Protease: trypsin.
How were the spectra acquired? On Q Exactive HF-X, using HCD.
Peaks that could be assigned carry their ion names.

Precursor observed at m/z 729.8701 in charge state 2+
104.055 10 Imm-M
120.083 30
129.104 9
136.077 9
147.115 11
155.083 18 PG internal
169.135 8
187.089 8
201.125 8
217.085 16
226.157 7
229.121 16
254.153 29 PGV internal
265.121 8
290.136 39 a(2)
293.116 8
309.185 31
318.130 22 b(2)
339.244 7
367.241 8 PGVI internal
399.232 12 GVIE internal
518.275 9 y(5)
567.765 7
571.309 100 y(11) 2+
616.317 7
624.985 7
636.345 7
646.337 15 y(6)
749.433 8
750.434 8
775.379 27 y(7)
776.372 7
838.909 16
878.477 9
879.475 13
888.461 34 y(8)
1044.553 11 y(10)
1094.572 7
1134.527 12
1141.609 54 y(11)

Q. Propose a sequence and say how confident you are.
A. MWPGVIEQTANGR - 99%

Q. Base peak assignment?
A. Peak at m/z 571.309, assigned y(11) 2+: the last 11 residues (PGVIEQTANGR), charge 2+.

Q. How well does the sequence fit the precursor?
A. With a calculated m/z of 729.8615, the error comes to +11.7 ppm.

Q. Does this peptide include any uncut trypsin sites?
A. No, none.